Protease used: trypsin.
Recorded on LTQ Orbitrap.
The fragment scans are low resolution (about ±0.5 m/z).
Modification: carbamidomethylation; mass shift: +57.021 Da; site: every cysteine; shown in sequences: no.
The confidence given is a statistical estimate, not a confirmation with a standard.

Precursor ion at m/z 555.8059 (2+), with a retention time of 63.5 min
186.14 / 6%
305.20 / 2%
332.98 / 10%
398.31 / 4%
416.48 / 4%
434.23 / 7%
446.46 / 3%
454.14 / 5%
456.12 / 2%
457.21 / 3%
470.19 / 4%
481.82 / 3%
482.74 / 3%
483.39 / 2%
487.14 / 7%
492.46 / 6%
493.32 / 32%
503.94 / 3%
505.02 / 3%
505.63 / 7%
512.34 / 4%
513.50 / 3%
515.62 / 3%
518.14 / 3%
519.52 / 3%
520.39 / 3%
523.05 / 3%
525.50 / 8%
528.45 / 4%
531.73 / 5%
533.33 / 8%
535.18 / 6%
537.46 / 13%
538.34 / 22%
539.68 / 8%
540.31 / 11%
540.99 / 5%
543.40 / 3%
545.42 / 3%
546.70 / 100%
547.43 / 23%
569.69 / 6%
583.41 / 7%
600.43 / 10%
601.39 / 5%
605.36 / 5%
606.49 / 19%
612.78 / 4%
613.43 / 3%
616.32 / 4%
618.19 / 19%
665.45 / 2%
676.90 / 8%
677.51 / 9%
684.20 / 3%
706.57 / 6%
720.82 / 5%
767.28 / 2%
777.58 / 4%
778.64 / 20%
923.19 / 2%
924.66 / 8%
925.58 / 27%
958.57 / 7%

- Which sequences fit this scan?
  GQFTALPGWK[Label:13C(6)]
Confidence in the match: 99%

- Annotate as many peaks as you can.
  * 186.14 = b2+
* 305.20 = a3+
* 332.98 = b3+
* 434.23 = b4+
* 493.32 = y4+
* 546.70 = p-H2O++
* 600.43 = b6-H2O+
* 606.49 = y5+
* 618.19 = b6+
* 677.51 = y6+
* 778.64 = y7+
* 925.58 = y8+
* 958.57 = b9+

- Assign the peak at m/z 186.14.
  mz=186.14; ion=b2+; description=the first 2 residues (GQ), charge 1+

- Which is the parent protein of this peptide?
  Advillin (Avil, O88398), residues 799 to 808.

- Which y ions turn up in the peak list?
  y4, y5, y6, y7 and y8.